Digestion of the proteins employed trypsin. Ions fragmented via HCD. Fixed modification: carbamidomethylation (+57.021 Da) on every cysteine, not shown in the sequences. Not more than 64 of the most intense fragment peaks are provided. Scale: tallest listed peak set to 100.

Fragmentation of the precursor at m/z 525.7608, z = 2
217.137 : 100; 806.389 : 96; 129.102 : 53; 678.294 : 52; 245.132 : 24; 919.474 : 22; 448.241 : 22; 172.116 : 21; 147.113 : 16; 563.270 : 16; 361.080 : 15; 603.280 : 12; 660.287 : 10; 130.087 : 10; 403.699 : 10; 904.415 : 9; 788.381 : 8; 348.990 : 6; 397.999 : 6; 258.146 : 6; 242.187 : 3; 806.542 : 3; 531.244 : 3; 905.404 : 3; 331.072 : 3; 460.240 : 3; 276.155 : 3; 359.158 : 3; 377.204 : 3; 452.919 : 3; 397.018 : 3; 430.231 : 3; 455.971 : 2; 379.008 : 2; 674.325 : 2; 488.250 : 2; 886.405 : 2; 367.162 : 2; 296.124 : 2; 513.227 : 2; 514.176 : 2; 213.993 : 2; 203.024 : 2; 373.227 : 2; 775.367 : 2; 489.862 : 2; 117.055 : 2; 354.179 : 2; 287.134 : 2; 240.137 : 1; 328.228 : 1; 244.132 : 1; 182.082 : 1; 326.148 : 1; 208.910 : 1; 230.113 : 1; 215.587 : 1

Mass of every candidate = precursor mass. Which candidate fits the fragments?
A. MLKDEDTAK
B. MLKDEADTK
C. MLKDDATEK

Choice C, MLKDDATEK. Matches (b and y ions) = 11 for A, 11 for B and 17 for C.

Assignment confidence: high
Peak identities:
- y1-H2O, 129.102
- y1-NH3, 130.087
- y1, 147.113
- a2, 217.137
- int(LK), 242.187
- b2, 245.132
- y2-H2O, 258.146
- y2, 276.155
- int(KDD), 359.158
- b3, 373.227
- y3, 377.204
- y7++, 403.699
- y4-H2O, 430.231
- y4, 448.241
- y8++, 460.240
- b4, 488.250
- y5, 563.270
- b5, 603.280
- y6-H2O, 660.287
- b6, 674.325
- y6, 678.294
- b7, 775.367
- y7-H2O, 788.381
- y7, 806.389
- b8-H2O, 886.405
- b8, 904.415
- y8, 919.474